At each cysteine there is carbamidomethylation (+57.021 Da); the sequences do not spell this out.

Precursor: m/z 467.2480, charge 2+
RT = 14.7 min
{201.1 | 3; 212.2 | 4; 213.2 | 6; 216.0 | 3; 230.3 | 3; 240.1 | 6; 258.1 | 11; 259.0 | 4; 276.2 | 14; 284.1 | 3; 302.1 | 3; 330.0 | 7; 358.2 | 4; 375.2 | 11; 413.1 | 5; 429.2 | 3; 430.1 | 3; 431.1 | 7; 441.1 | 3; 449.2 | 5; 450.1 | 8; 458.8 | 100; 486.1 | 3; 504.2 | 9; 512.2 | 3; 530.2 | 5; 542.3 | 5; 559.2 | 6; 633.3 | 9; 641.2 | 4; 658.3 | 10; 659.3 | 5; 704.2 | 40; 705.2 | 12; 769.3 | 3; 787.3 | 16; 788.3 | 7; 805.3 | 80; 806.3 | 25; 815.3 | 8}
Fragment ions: b2-18 at 212.2 | b2-17 at 213.2 | y2-18 at 258.1 | y2 at 276.2 | b3-17 at 284.1 | y3-17 at 358.2 | y3 at 375.2 | b4-17 at 413.1 | y4-18 at 486.1 | y4 at 504.2 | b5 at 559.2 | y5 at 633.3 | b6-17 at 641.2 | b6 at 658.3 | b6 13C at 659.3 | y6 at 704.2 | y6 13C at 705.2 | b7-18 at 769.3 | b7 at 787.3 | y7 at 805.3 | y7 13C at 806.3
Proposed peptides:
- KTAEEVEK [99%]
Modifications: none
Monoisotopic mass: 932.4815 Da
Bonds covered: 7 of 7
Protein match: Foldase protein PrsA (prsA, P24327)
Residues: 148-155
Organism: Bacillus subtilis
Precursor neutral mass: 932.481 Da
Residues the ladder does not order: none

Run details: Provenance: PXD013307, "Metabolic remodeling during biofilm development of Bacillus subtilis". The sample was obtained from Bacillus subtilis subsp. subtilis NCIB 3610 = ATCC 6051 = DSM 10. The sample: strain: NCIB 3610; material: pellicle biofilm cells; time: 28 h. For digestion, trypsin was used. The spectra were recorded with HCD fragmentation. Fragment tolerance: 0.5 m/z.